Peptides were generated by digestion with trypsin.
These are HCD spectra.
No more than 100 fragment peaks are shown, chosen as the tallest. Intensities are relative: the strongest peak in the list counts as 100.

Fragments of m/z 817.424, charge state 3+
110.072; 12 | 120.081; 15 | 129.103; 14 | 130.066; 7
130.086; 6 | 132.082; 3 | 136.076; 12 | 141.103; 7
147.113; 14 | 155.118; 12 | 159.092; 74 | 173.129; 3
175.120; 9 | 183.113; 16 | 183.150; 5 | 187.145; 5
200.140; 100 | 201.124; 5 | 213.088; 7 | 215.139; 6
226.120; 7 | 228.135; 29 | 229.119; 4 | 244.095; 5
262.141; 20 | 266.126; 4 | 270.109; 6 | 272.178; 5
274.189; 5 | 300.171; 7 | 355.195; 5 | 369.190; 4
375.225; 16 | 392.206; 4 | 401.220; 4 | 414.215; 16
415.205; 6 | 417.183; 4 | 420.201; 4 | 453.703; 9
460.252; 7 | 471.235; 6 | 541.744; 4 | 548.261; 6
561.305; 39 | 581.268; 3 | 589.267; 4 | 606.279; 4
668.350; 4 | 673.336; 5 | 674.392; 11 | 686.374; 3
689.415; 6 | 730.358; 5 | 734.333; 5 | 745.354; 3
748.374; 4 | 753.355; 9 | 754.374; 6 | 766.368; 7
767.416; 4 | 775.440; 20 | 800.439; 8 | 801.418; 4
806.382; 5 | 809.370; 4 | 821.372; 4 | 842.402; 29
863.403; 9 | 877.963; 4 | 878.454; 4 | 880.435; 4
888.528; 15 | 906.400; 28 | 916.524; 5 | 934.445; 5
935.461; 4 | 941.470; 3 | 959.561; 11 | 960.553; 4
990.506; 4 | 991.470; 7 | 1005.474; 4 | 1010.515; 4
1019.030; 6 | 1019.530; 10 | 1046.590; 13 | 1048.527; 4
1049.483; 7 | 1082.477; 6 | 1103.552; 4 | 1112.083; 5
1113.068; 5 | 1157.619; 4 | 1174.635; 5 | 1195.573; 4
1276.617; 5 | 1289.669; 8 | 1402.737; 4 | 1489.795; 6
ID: NLWGPQHQSLDQSALTIWLDK
Chance of being right: 0.99
Molecular formula: C111H168N30O33; Calculated monoisotopic mass: 2449.2390 Da; Intensity explained: 60%; Cleavages seen: 16 of 20; Stretches of unproven order: N1-L2, P5-Q6, H7-Q8, S9-L10
Peak labels:
110.07 imm. H
129.10 y1-H2O
130.09 y1-NH3
147.11 y1
159.09 imm. W
173.13 internal SL-CO
183.11 internal SL-H2O
187.15 internal LT-CO
200.14 a2
201.12 internal SL
215.14 internal LT
226.12 internal PQ
228.14 b2
229.12 internal LD
244.10 internal DQ
262.14 y2
266.13 internal QH
272.18 internal LW-CO
300.17 internal LW
375.23 y3
401.22 internal TIW
414.22 b3
420.20 internal GPQH
471.24 b4
561.31 y4
674.39 y5
775.44 y6
877.96 y15 2+
880.44 b16-NH3 2+
888.53 y7
959.56 y8
990.51 y17 2+
1010.52 y18-NH3 2+
1019.03 y18 2+
1019.53 y18 2+ iso1
1046.59 y9
1103.55 y19-NH3 2+
1112.08 y19 2+
1157.62 y10-NH3
1174.64 y10
1276.62 b11
1289.67 y11
1489.80 y13
Looks chimeric with: LGSEVTVVEFGPDIVPSM(+15.99)DGEVR, 3+, precursor 816.74. Ions: y1 175.12, y2 274.19, y4 460.25, b7 686.37, y8 906.40, y9 1005.47